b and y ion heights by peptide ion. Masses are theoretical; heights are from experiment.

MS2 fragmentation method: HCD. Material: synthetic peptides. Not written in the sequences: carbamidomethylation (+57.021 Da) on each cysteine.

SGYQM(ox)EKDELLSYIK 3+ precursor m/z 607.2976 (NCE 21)
145.06 / 250 b2
147.11 / 125 y1
308.12 / 250 b3
478.19 / 250 b8++
510.29 / 624 y4
542.72 / 624 b9++
554.82 / 125 y9++
599.26 / 749 b10++
619.34 / 125 y10++
623.38 / 999 y5
655.80 / 250 b11++
692.86 / 500 y11++
736.46 / 375 y6
756.88 / 874 y12++
838.42 / 749 y13++
866.93 / 375 y14++
1084.43 / 125 b9

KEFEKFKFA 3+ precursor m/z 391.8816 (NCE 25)
237.12 / 474 y2
256.65 / 186 y4++
258.14 / 102 b2
320.69 / 237 y5++
365.22 / 322 y3
385.22 / 51 y6++
405.21 / 305 b3
458.75 / 440 y7++
469.26 / 288 b7++
512.29 / 897 y4
523.27 / 999 y8++
542.79 / 237 b8++
640.38 / 271 y5
662.35 / 119 b5
769.42 / 136 y6
809.42 / 220 b6

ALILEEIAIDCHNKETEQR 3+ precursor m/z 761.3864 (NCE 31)
175.12 / 145 y1
185.13 / 581 b2
298.21 / 545 b3
303.18 / 182 y2
411.30 / 109 b4
432.22 / 54 y3
521.26 / 54 y8++
533.27 / 164 y4
601.27 / 291 y9++
658.79 / 291 y10++
662.31 / 164 y5
669.38 / 127 b6
715.33 / 291 y11++
750.85 / 636 y12++
790.41 / 54 y6
807.39 / 472 y13++
871.91 / 545 y14++
904.45 / 145 y7
936.43 / 981 y15++
992.97 / 999 y16++
1041.51 / 164 y8
1049.52 / 345 y17++
1201.54 / 182 y9
1316.56 / 254 y10
1429.65 / 54 y11
1500.69 / 54 y12

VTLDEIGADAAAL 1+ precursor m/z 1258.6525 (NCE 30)
201.12 / 270 b2
314.21 / 130 b3
429.23 / 450 b4
558.28 / 999 b5
671.36 / 519 b6
701.38 / 80 y8
728.38 / 230 b7
799.42 / 250 b8
914.45 / 370 b9
985.48 / 280 b10
1056.52 / 160 b11
1127.56 / 90 b12

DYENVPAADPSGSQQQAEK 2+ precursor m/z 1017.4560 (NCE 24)
147.11 / 20 y1
276.16 / 20 y2
279.10 / 90 b2
347.19 / 40 y3
408.14 / 100 b3
475.25 / 20 y4
522.18 / 430 b4
603.31 / 20 y5
621.25 / 859 b5
707.33 / 450 y14++
718.30 / 20 b6
731.37 / 10 y6
756.87 / 60 y15++
789.34 / 20 b7
813.89 / 10 y16++
860.38 / 60 b8
875.42 / 30 y8
975.41 / 20 b9
1059.51 / 380 y10
1174.53 / 150 y11
1245.57 / 60 y12
1316.61 / 30 y13
1413.66 / 999 y14
1512.73 / 20 y15

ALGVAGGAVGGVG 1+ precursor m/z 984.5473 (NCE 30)
185.13 / 60 b2
232.13 / 20 y3
242.15 / 190 b3
289.15 / 90 y4
341.22 / 220 b4
388.22 / 130 y5
412.26 / 170 b5
459.26 / 60 y6
469.28 / 170 b6
516.28 / 60 y7
526.30 / 440 b7
573.30 / 130 y8
597.34 / 999 b8
644.34 / 120 y9
696.40 / 380 b9
753.43 / 120 b10
800.43 / 50 y11
810.45 / 250 b11
909.52 / 110 b12

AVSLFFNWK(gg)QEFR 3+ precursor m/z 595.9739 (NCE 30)
171.11 / 999 b2
175.12 / 270 y1
258.14 / 270 b3
322.19 / 470 y2
411.22 / 80 y5++
451.23 / 350 y3
504.26 / 310 y6++
518.30 / 30 b5
561.28 / 390 y7++
579.29 / 979 y4
634.81 / 569 y8++
708.35 / 999 y9++
764.89 / 180 y10++
808.40 / 719 y11++
821.43 / 759 y5
857.94 / 20 y12++
965.49 / 30 b8
1007.51 / 599 y6
1121.55 / 749 y7
1268.62 / 420 y8
1415.69 / 150 y9